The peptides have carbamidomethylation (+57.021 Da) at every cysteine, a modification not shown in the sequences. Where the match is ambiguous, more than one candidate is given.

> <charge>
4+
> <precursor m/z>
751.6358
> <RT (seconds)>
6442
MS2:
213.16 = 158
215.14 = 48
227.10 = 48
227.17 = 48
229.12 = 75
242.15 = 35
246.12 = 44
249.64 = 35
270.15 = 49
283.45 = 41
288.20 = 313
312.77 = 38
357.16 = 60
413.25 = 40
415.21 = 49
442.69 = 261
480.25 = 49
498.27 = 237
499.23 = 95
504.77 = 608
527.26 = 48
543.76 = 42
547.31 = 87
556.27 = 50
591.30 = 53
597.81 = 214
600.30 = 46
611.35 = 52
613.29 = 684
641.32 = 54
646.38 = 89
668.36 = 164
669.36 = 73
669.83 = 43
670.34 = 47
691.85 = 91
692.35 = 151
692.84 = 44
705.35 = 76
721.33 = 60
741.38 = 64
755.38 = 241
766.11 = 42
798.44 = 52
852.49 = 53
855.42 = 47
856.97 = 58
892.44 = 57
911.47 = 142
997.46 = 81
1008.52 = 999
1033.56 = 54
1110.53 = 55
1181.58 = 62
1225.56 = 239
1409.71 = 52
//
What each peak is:
- y2+, 288.20
- y7+, 755.38
- y9+, 911.47
- y10+, 1008.52
- y10++, 504.77
- y11++, 597.81
- y12++, 641.32
- y13++, 691.85
- y14++, 741.38
- y16++, 855.42
- b10+, 1181.58
- b10++, 591.30
- b12+, 1409.71
- b12++, 705.35
- int IV, 213.16
- int II, 227.17
- int ID, 229.12
- y13++ M+1, 692.35
Proposed peptides:
#1 ALPDEERQEIIDIVTSWPGVSGAHDLR (0.90)
PTMs: none
Matched intensity: 51%
Bond coverage: 11 of 26
Protein: Cation-efflux pump FieF (fieF, P69381)
Taxon: Escherichia coli
Measured neutral mass: 3002.514 Da
Residues the ladder does not order: A1-I10, G19-V20, S21-D25, L26-R27

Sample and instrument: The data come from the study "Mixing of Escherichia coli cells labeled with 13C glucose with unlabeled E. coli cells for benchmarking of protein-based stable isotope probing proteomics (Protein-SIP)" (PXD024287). The sample was taken from Escherichia coli. The peptides come from proteins digested with trypsin. Instrument and fragmentation method: Q Exactive Plus, HCD.